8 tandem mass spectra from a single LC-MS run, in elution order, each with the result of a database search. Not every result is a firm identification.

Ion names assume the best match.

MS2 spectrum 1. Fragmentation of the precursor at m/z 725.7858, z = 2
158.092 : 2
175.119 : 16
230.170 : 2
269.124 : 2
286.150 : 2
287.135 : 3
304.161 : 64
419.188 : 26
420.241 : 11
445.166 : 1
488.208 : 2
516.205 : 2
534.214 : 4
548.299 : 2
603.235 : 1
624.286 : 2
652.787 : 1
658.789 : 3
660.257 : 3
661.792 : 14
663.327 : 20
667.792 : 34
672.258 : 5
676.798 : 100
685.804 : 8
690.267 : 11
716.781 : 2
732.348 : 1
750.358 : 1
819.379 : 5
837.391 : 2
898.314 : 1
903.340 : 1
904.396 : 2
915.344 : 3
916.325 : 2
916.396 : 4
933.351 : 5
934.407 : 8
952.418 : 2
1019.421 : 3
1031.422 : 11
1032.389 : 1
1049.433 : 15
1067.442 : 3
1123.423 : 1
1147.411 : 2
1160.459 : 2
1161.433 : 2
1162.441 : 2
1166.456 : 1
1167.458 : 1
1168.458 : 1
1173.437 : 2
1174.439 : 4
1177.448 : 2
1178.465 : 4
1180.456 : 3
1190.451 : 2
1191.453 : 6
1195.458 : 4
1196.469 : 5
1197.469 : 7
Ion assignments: 175.12 is y1, 304.16 is y2, 419.19 is y3, 534.21 is y4, 420.24 is b1, 548.30 is b2, 663.33 is b3, 750.36 is b4, 1032.39 is b6, 1147.41 is b7, 158.09 is y1-NH3, 286.15 is y2-H2O, 287.14 is y2-NH3, 516.21 is y4-H2O, 603.24 is y5-H3PO4, 690.27 is y6-H3PO4, 933.35 is y8-H3PO4, 732.35 is b4-H2O, 819.38 is b5-H3PO4, 934.41 is b6-H3PO4, 1049.43 is b7-H3PO4, 1178.47 is b8-H3PO4, 676.80 is parent-H3PO4²⁺, 716.78 is parent-H2O²⁺
Leading candidate: [TMTpro]-DQDSS[Phospho]DDER
Posterior probability: 0.95
Runners-up: nothing close

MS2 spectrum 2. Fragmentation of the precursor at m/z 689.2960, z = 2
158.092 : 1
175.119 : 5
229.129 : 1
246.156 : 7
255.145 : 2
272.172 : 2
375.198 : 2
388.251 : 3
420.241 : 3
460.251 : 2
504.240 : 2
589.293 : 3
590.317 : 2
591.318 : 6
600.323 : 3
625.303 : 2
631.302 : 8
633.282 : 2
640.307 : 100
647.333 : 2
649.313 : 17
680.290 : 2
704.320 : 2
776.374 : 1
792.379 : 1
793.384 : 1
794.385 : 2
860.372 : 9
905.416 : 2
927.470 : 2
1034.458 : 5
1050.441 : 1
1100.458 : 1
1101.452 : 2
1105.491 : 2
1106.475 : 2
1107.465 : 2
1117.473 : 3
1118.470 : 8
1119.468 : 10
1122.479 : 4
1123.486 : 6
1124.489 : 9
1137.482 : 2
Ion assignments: 175.12 is y1, 246.16 is y2, 375.20 is y3, 504.24 is y4, 633.28 is y5, 420.24 is b1, 158.09 is y1-NH3, 229.13 is y2-NH3, 860.37 is y8-H3PO4, 647.33 is b4-H3PO4, 776.37 is b5-H3PO4, 905.42 is b6-H3PO4, 1034.46 is b7-H3PO4, 1105.49 is b8-H3PO4, 640.31 is parent-H3PO4²⁺, 680.29 is parent-H2O²⁺
Leading candidate: [TMTpro]-DSAS[Phospho]EEEAR
Posterior probability: 0.65
Runners-up: [TMTpro]-DS[Phospho]ASEEEAR [0.35]

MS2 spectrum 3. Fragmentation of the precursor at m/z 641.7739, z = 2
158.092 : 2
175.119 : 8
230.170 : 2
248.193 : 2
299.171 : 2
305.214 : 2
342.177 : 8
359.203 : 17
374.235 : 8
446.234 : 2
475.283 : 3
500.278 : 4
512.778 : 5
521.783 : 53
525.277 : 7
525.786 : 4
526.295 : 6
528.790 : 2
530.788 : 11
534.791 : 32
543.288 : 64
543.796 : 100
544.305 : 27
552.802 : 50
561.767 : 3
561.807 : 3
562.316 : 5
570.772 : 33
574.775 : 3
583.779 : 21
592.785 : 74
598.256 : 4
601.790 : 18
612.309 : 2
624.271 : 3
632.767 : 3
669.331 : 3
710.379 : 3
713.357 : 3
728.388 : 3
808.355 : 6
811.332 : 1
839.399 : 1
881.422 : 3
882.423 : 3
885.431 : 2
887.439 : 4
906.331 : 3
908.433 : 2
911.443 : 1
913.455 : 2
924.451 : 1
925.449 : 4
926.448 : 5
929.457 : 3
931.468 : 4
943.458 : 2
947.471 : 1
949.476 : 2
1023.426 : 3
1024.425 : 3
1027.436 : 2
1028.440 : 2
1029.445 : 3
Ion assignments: 175.12 is y1, 359.20 is y3, 446.23 is y4, 543.29 is y5, 811.33 is y7, 158.09 is y1-NH3, 342.18 is y3-NH3, 525.28 is y5-H2O, 612.31 is y6-H3PO4, 713.36 is y7-H3PO4, 475.28 is b2-H3PO4, 906.33 is b5-H2O, 592.79 is parent-H3PO4²⁺, 632.77 is parent-H2O²⁺, 305.21 is cleaved tag
Leading candidate: [TMTpro]-S[Phospho]TS[Phospho]PSPSR
Posterior probability: 0.95
Runners-up: nothing close

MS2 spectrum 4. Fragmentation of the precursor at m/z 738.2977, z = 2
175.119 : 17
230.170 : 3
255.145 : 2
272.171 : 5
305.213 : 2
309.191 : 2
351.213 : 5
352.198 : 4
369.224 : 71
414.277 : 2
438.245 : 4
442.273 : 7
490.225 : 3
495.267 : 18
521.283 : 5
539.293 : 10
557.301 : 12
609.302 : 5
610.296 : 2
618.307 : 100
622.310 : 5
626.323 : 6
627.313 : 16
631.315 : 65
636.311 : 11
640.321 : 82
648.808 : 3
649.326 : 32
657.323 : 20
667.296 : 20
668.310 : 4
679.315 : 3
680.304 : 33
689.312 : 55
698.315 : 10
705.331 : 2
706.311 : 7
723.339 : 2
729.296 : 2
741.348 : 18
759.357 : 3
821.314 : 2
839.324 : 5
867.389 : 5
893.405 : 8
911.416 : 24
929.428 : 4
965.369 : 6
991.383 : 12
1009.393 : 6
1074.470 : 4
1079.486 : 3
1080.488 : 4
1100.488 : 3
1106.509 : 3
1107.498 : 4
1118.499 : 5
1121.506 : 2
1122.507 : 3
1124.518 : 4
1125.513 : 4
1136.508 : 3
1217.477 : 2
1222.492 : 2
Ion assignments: 175.12 is y1, 272.17 is y2, 369.22 is y3, 442.27 is b1, 557.30 is b2, 839.32 is b4, 255.15 is y2-NH3, 351.21 is y3-H2O, 352.20 is y3-NH3, 438.25 is y4-H3PO4, 539.29 is b2-H2O, 626.32 is b3-H3PO4, 741.35 is b4-H3PO4, 821.31 is b4-H2O, 1009.39 is b6-H3PO4, 414.28 is a1, 689.31 is parent-H3PO4²⁺, 729.30 is parent-H2O²⁺, 305.21 is cleaved tag
Leading candidate: [TMTpro]-HDS[Phospho]DTS[Phospho]PPR
Posterior probability: 0.98
Runners-up: nothing close

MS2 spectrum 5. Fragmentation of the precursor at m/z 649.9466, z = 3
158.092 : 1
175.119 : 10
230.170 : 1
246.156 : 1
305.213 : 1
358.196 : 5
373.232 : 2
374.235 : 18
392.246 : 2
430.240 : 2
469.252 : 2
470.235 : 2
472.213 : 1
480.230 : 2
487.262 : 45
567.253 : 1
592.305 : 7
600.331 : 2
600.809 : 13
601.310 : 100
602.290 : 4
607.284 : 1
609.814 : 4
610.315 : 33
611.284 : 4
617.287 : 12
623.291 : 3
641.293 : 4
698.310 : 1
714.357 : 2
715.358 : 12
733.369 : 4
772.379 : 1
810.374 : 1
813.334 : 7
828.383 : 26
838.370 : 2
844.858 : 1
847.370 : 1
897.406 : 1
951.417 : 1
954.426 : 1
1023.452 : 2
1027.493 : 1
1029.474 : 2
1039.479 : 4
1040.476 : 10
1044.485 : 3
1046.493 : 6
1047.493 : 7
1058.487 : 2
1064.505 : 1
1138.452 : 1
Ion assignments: 175.12 is y1, 358.20 is y6²⁺, 480.23 is y8²⁺, 158.09 is y1-NH3, 470.24 is y4-H2O, 838.37 is b13-H3PO4²⁺, 617.29 is parent-H3PO4³⁺, 305.21 is cleaved tag
Leading candidate: [TMTpro]-GS[Phospho]SEEDEDARTPDR
Posterior probability: 0.30
Runners-up: [TMTpro]-GSS[Phospho]EEDEDARTPDR [0.30]

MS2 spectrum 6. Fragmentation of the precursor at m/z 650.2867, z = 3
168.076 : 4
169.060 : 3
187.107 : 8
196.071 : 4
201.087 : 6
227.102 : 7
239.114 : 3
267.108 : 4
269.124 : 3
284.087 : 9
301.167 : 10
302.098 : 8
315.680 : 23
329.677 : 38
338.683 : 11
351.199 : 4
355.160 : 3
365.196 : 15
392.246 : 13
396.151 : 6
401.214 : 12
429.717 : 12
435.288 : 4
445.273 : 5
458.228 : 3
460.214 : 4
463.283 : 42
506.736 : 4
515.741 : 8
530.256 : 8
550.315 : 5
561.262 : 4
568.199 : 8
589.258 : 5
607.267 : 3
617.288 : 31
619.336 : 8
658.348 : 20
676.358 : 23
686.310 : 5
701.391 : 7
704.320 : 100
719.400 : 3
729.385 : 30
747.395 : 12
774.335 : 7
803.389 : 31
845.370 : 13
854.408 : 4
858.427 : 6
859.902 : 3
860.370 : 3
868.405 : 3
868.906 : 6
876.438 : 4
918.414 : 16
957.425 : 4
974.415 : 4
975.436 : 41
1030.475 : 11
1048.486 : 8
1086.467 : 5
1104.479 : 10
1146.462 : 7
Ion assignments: 401.21 is y3, 530.26 is y4, 617.29 is y5, 704.32 is y6, 803.39 is y7, 918.41 is y8, 975.44 is y9, 1104.48 is y10, 392.25 is b1, 463.28 is b2, 550.32 is b3, 774.34 is b5, 845.37 is b6, 974.42 is b7, 1146.46 is b9, 227.10 is y2-H2O, 686.31 is y6-H2O, 957.43 is y9-H2O, 1086.47 is y10-H2O, 445.27 is b2-H2O, 619.34 is b4-H3PO4, 676.36 is b5-H3PO4, 747.40 is b6-H3PO4, 876.44 is b7-H3PO4, 1048.49 is b9-H3PO4, 868.41 is b15-H3PO4²⁺, 435.29 is a2, 187.11 is int. VS, 201.09 is int. AE, 284.09 is int. EGD-H2O, 302.10 is int. EGD, 460.21 is int. SSER, 868.91 is b15-H3PO4²⁺ iso1
Leading candidate: [TMTpro]-SASS[Phospho]GAEGDVSSEREP
Posterior probability: 0.95
Runners-up: nothing close

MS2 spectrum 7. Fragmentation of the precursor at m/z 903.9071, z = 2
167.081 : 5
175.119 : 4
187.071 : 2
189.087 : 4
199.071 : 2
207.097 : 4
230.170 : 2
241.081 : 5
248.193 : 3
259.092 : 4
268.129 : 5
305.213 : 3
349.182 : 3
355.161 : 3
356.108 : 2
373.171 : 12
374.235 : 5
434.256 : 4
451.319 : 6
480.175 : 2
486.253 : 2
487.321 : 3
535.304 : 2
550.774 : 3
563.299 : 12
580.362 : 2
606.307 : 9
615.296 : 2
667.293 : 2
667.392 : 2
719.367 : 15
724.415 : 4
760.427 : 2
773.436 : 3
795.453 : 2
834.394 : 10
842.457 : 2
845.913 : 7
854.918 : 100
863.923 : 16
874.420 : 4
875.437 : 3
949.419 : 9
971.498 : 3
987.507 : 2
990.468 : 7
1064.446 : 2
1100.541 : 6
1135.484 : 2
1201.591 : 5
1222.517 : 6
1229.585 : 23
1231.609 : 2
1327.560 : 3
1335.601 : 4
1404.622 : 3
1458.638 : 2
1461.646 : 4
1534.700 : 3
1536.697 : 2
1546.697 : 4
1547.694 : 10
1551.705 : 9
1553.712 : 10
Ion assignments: 175.12 is y1, 349.18 is y3, 719.37 is y6, 834.39 is y7, 949.42 is y8, 1064.45 is y9, 1135.48 is y10, 1222.52 is y11, 1335.60 is y12, 1458.64 is b10, 487.32 is b2-H3PO4, 875.44 is b6-H3PO4, 990.47 is b7-H3PO4, 1231.61 is b9-H3PO4, 854.92 is parent-H3PO4²⁺, 187.07 is int. AD, 305.21 is cleaved tag
Leading candidate: [TMTpro]-S[Phospho]ISADDDLQESSR
Posterior probability: 0.99
Runners-up: nothing close

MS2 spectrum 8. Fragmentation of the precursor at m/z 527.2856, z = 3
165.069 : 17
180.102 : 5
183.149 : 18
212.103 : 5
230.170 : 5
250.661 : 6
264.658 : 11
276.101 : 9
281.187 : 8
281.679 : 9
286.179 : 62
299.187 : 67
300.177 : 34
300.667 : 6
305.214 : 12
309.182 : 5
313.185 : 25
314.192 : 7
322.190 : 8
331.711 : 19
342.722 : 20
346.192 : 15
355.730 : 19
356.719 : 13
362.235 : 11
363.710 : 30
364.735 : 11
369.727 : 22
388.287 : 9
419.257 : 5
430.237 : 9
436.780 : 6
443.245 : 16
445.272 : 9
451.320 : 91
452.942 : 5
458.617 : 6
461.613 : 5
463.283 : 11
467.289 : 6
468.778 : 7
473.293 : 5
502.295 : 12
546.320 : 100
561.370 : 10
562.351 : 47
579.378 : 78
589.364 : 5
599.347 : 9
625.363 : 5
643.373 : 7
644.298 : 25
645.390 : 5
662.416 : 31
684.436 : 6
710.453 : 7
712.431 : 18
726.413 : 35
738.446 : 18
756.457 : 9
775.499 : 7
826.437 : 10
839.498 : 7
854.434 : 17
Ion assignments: 451.32 is y1, 579.38 is y2, 726.41 is y3, 363.71 is y3²⁺, 839.50 is y4, 468.78 is y5²⁺, 362.24 is b1, 463.28 is b2, 644.30 is b3, 854.43 is b5, 561.37 is y2-H2O, 562.35 is y2-NH3, 281.68 is y2-NH3²⁺, 662.42 is y3-CH4SO, 331.71 is y3-CH4SO²⁺, 775.50 is y4-CH4SO, 436.78 is y5-CH4SO²⁺, 445.27 is b2-H2O, 546.32 is b3-H3PO4, 643.37 is b4-H3PO4, 756.46 is b5-H3PO4, 826.44 is a5, 276.10 is int. M[Oxidation]Q, 305.21 is cleaved tag
Leading candidate: [TMTpro]-GTT[Phospho]PLM[Oxidation]QK[TMTpro]
Posterior probability: 0.95
Runners-up: nothing close

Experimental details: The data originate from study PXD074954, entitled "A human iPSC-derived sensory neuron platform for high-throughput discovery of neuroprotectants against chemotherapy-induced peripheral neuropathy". Species: Homo sapiens. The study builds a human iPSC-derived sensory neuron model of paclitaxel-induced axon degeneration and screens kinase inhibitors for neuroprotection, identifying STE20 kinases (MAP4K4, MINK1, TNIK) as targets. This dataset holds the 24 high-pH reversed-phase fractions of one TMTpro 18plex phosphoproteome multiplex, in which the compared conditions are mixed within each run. The sample: run type: fraction series; extract: Fe-NTA phosphopeptide enrichment; fraction: 5. Proteolysis was carried out with trypsin. Instrument used: Orbitrap Ascend. Fragmentation used: HCD.